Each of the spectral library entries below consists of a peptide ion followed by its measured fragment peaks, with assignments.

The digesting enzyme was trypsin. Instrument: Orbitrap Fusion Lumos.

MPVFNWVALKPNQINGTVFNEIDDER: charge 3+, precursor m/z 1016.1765
- 104.052 | 0.18 imm(M)
- 129.102 | 0.55
- 159.091 | 0.13 imm(W)
- 169.061 | 0.13
- 169.133 | 0.33 int(PV-CO)
- 175.119 | 0.21 y1
- 186.087 | 0.47
- 197.128 | 0.25 int(PV)
- 201.106 | 0.22 a2
- 212.103 | 0.15 int(PN)
- 229.101 | 0.21 b2
- 285.155 | 0.57 int(ING)
- 301.130 | 0.18 int(NW)
- 304.161 | 1.00 y2
- 328.168 | 0.95 b3
- 340.162 | 0.46 int(PNQ)
- 344.196 | 0.28 int(PVF)
- 357.193 | 0.12 int(WVA)
- 400.198 | 0.19 int(NWV)
- 419.188 | 0.28 y3
- 458.238 | 0.17 int(PVFN)
- 471.237 | 0.19 int(NWVA)
- 534.218 | 0.18 y4
- 644.321 | 0.16 int(PVFNW)
- 647.299 | 0.17 y5
- 726.356 | 0.12
- 758.334 | 0.13 b6-NH3
- 776.352 | 0.13 y6
- 890.381 | 0.18 y7
- 1037.453 | 0.59 y8
- 1136.515 | 0.24 y9
- 1158.586 | 0.11
- 1294.590 | 0.53 y11
- 1408.637 | 0.81 y12
- 1485.778 | 0.12
- 1521.706 | 0.13 y13
- 1633.816 | 0.13
- 1860.865 | 0.33 y16
- 1861.818 | 0.24
- 1988.978 | 0.28 y17
Certainty: 0.99

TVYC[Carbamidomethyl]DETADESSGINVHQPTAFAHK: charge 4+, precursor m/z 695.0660
- 102.055 | 0.15 imm(E)
- 110.071 | 0.28 imm(H)
- 129.102 | 0.40 y1-H2O
- 136.075 | 1.00 imm(Y)
- 147.113 | 0.12 y1
- 173.128 | 0.86 a2
- 181.097 | 0.34
- 201.123 | 0.32 b2
- 245.076 | 0.22 int(DE)
- 258.144 | 0.18 int(SGI)
- 275.172 | 0.16
- 284.171 | 0.22 y2
- 320.161 | 0.15 int(TAF)
- 324.101 | 0.51 int(YC[Carbamidomethyl])
- 355.208 | 0.12 y3
- 405.107 | 0.12 int(C[Carbamidomethyl]DE)
- 439.128 | 0.25 int(YC[Carbamidomethyl]D)
- 505.226 | 0.18
- 651.194 | 0.12
- 668.286 | 0.39
- 736.367 | 0.14
- 771.413 | 0.90 y7
- 779.321 | 0.19
- 796.346 | 0.32
- 851.324 | 0.24 b7-H2O
- 882.445 | 0.25 y8-NH3
- 909.429 | 0.86
- 919.451 | 0.22 y17 2+
- 919.941 | 0.12
- 1036.535 | 0.58 y9
- 1069.460 | 0.57
- 1232.522 | 0.27
- 1249.638 | 0.30 y11
- 1249.652 | 0.13
- 1419.743 | 0.46 y13
- 1506.781 | 0.78 y14
- 1593.814 | 0.79 y15
- 1705.849 | 0.14 y16-NH3
- 1722.863 | 0.16 y16
- 1908.936 | 0.13 y18
Certainty: 0.99

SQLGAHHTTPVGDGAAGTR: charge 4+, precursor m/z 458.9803
- 105.066 | 0.07
- 110.071 | 0.06 imm(H)
- 129.102 | 0.05
- 143.118 | 0.17
- 158.092 | 0.05 y1-NH3
- 159.091 | 0.05
- 169.133 | 0.08
- 173.056 | 0.04 int(GD)
- 175.119 | 0.14 y1
- 181.060 | 0.05
- 216.097 | 0.19 b2
- 258.141 | 0.04
- 276.166 | 0.04 y2
- 329.186 | 0.03
- 333.187 | 0.36 y3
- 369.178 | 0.04 b4-NH3
- 400.730 | 0.05
- 404.225 | 0.51 y4
- 426.193 | 0.03
- 475.260 | 0.04 y5
- 532.279 | 0.14 y6
- 560.264 | 0.04
- 580.298 | 0.04
- 661.306 | 0.13
- 704.332 | 0.07 y8
- 712.318 | 0.04
- 718.360 | 0.03
- 748.338 | 0.14
- 767.370 | 0.08
- 801.456 | 0.38
- 832.403 | 0.04 b8
- 889.426 | 0.12
- 899.445 | 0.05
- 915.442 | 0.05 b9-H2O
- 916.482 | 1.00
- 933.451 | 0.18 b9
- 986.477 | 0.06
- 1186.594 | 0.04 b12
- 1301.621 | 0.04 b13
- 1358.648 | 0.07 b14
Certainty: 0.99

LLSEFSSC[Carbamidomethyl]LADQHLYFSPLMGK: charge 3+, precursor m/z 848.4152
- 120.081 | 0.19 imm(F)
- 129.102 | 0.10 y1-H2O
- 130.086 | 0.06 y1-NH3
- 147.113 | 0.09 y1
- 183.149 | 0.06 int(PL-CO)
- 186.123 | 0.06 y2-H2O
- 189.087 | 0.13 int(SE-CO)
- 199.180 | 1.00 a2
- 201.123 | 0.06 int(LS)
- 204.134 | 0.36 y2
- 211.144 | 0.07 int(PL)
- 217.081 | 0.30 int(SE)
- 227.175 | 0.38 b2
- 296.197 | 0.09 b3-H2O
- 312.155 | 0.08
- 314.206 | 0.11 b3
- 335.174 | 0.36 y3
- 364.150 | 0.17 int(SEF)
- 451.184 | 0.07 int(SEFS)
- 545.311 | 0.62 y5
- 632.343 | 0.33 y6
- 779.415 | 0.22 y7
- 891.411 | 0.06
- 942.474 | 0.35 y8
- 944.458 | 0.06
- 962.434 | 0.06
- 1012.448 | 0.08
- 1055.564 | 0.23 y9
- 1192.616 | 0.19 y10
- 1304.595 | 0.08
- 1320.669 | 0.08 y11
- 1322.574 | 0.07
- 1375.594 | 0.06
- 1435.698 | 0.16 y12
- 1506.733 | 0.28 y13
- 1779.848 | 0.10 y15
- 1866.888 | 0.21 y16
- 1953.908 | 0.32 y17
- 2100.982 | 0.23 y18
- 2317.045 | 0.22 y20
Certainty: 0.99

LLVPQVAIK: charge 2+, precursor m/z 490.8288
- 110.071 | 0.03
- 120.081 | 0.01
- 129.102 | 0.03 y1-H2O
- 130.086 | 0.03 y1-NH3
- 136.075 | 0.03
- 143.118 | 0.02
- 147.113 | 0.05 y1
- 148.135 | 0.02
- 178.211 | 0.02
- 183.112 | 0.03
- 199.180 | 0.54 a2
- 200.138 | 0.03
- 226.118 | 0.12 int(PQ)
- 227.175 | 0.59 b2
- 243.133 | 0.02
- 249.121 | 0.02
- 260.196 | 0.02 y2
- 325.186 | 0.17 int(VPQ)
- 326.243 | 0.02 b3
- 331.233 | 0.06 y3
- 360.155 | 0.02
- 368.228 | 0.02
- 377.743 | 0.02 y7 2+
- 396.223 | 0.25 int(PQVA)
- 424.252 | 0.02 int(VPQV)
- 430.303 | 0.08 y4
- 481.311 | 0.02
- 484.287 | 0.03
- 495.290 | 0.06
- 509.309 | 0.11 int(PQVAI)
- 523.287 | 0.03
- 558.359 | 0.04 y5
- 597.368 | 0.02
- 608.378 | 0.03
- 655.412 | 1.00 y6
- 754.480 | 0.29 y7
- 760.432 | 0.04
- 831.474 | 0.03
- 832.464 | 0.02
- 867.561 | 0.04 y8
Certainty: 0.99

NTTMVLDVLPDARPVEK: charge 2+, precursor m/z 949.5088
- 172.071 | 0.14
- 178.190 | 0.08
- 216.097 | 0.36 b2
- 233.094 | 0.09 int(TM)
- 257.161 | 0.10
- 278.151 | 0.07
- 281.124 | 0.12
- 285.155 | 0.41
- 299.135 | 0.42 b3-H2O
- 317.145 | 0.14 b3
- 332.160 | 0.07 int(TMV)
- 349.190 | 0.24
- 430.175 | 0.31 b4-H2O
- 448.184 | 0.17 b4
- 464.214 | 0.15
- 472.273 | 0.09 y4
- 529.242 | 0.08 b5-H2O
- 547.254 | 0.16 b5
- 551.246 | 0.17
- 552.252 | 0.25
- 558.253 | 0.09
- 571.319 | 0.14
- 654.315 | 0.14
- 665.334 | 0.15
- 672.338 | 0.14
- 699.413 | 1.00 y6
- 775.366 | 0.06 b7
- 783.396 | 0.07
- 894.409 | 0.07
- 911.491 | 0.86 y8
- 931.469 | 0.09
- 1024.576 | 0.43 y9
- 1057.455 | 0.15
- 1110.574 | 0.07
- 1123.640 | 0.40 y10
- 1223.680 | 0.09
- 1238.671 | 0.62 y11
- 1351.754 | 0.70 y12
- 1450.823 | 0.27 y13
- 1581.904 | 0.09
Certainty: 0.99